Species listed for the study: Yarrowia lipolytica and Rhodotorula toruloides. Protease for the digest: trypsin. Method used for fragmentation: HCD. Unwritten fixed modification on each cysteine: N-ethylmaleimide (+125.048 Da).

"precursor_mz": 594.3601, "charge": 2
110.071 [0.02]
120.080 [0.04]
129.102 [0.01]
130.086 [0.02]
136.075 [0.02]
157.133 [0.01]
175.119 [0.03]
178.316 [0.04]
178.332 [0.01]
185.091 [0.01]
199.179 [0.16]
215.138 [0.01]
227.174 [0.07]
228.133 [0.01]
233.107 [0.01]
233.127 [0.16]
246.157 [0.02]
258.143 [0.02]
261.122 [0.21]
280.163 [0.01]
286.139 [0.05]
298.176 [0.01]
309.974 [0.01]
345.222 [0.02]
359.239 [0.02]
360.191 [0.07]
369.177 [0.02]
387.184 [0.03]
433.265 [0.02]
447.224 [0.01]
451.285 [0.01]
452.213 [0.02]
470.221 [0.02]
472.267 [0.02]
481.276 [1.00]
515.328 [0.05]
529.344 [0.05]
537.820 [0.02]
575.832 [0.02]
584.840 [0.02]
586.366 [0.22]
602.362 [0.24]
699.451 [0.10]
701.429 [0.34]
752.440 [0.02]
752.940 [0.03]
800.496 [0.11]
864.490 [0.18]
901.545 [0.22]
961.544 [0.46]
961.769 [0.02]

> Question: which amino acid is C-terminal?
It is arginine (R).

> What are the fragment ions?
175.12 -> y1 +R | 345.22 -> y3 +GL | 515.33 -> y5 +GL | 602.36 -> y6 +S | 701.43 -> y7 +V | 864.49 -> y8 +Y | 961.54 -> y9 +P | 481.28 -> y9^2+ | 537.82 -> y10^2+ +L | 227.17 -> b2 +LL | 586.37 -> b5 +PYV | 472.27 -> y9-H2O^2+ | 199.18 -> a2 | 228.13 -> internal-GLG | 233.13 -> internal-PY-CO | 258.14 -> internal-SGL | 261.12 -> internal-PY | 360.19 -> internal-PYV | 447.22 -> internal-PYVS | 136.08 -> Imm-Y

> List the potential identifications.
LLPYVSGLGLR
Match probability: 0.99